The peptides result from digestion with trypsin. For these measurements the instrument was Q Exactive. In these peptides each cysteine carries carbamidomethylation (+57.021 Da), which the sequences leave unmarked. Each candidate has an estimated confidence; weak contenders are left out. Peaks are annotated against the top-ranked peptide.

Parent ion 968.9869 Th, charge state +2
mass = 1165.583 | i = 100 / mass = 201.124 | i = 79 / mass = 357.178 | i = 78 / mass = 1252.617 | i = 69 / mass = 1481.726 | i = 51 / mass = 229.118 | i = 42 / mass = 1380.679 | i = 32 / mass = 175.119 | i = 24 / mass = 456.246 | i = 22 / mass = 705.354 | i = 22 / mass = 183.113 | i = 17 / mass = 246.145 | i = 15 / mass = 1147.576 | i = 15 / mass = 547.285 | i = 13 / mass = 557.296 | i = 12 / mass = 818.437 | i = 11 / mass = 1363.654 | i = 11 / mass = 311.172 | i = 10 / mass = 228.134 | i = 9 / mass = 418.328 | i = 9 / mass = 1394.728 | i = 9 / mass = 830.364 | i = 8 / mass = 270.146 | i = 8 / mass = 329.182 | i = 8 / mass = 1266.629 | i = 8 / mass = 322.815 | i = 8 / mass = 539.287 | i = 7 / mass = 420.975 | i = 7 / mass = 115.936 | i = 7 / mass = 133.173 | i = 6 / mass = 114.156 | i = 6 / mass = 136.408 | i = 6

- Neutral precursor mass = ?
  From (m/z − 1.00728) × 2 we get 1935.959 Da.

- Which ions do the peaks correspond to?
  175.119: y1 +R; 547.285: y5; 705.354: y7 +SA; 818.437: y8 +L; 1165.583: y11 +PSY; 1252.617: y12 +S; 1380.679: y13 +Q; 1481.726: y14 +T; 229.118: b2 +DI; 357.178: b3 +Q; 456.246: b4 +V; 557.296: b5 +T; 1147.576: y11-H2O; 1363.654: y13-NH3; 539.287: b5-H2O; 201.124: a2; 329.182: a3; 228.134: int(QV)

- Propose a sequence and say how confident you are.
  DIQVTQSPSYLSASLGDR
How sure: 99%